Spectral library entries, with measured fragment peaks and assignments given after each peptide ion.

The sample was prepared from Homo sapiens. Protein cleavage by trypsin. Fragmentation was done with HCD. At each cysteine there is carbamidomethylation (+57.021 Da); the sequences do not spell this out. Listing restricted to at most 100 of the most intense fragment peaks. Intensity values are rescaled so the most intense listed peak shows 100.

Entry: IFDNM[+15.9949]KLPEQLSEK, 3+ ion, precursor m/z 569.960
101.071 : 13 (immonium Q)
102.055 : 5 (immonium E)
110.072 : 28
120.081 : 100 (immonium F)
129.102 : 54 (y1-H2O)
130.065 : 4
130.086 : 25 (y1-NH3)
136.076 : 44
143.118 : 10
146.060 : 4
147.113 : 39 (y1)
156.077 : 4
157.134 : 5
158.093 : 4
159.091 : 6
165.103 : 3
169.133 : 13
171.113 : 4
173.128 : 6
175.120 : 37
178.054 : 5
183.112 : 4
185.166 : 5
189.088 : 3
197.129 : 12
198.087 : 4
199.108 : 5
199.180 : 4
201.124 : 56
204.134 : 4
205.065 : 3
205.098 : 3
210.025 : 15
211.144 : 6
215.140 : 6
218.059 : 4
225.123 : 4
226.155 : 4
227.103 : 4
229.118 : 34
230.077 : 4
233.093 : 4
233.165 : 43 (a2)
235.075 : 4
240.135 : 5
242.149 : 4
244.129 : 4
244.166 : 11
250.119 : 28
253.093 : 4
253.130 : 5
255.145 : 3
258.145 : 5 (y2-H2O)
261.159 : 4 (b2)
262.085 : 3
262.140 : 22
272.172 : 5
276.136 : 6
278.114 : 6
288.203 : 21
292.097 : 4
349.100 : 5
355.161 : 16 (int(PEQ))
363.186 : 19 (y3)
366.170 : 5
397.168 : 4
397.670 : 4
398.169 : 21
422.169 : 11
468.244 : 10 (int(LPEQ))
476.272 : 6 (y4)
535.216 : 4
536.276 : 5
546.286 : 14
555.272 : 4
587.311 : 3 (y5-NH3)
604.329 : 5 (y5)
642.353 : 4
647.359 : 6
661.308 : 10
684.345 : 10
692.368 : 5
701.364 : 4 (b6-CH4SO)
715.354 : 4 (y6-H2O)
729.339 : 17
730.345 : 23
731.337 : 30
733.360 : 6
737.363 : 5
766.385 : 7
774.405 : 6
794.345 : 5
795.331 : 21
830.425 : 64 (y7)
861.440 : 38
943.505 : 18 (y8)
1071.605 : 5 (y9)
1247.143 : 4
1355.660 : 4
1482.367 : 3
Confidence: 99%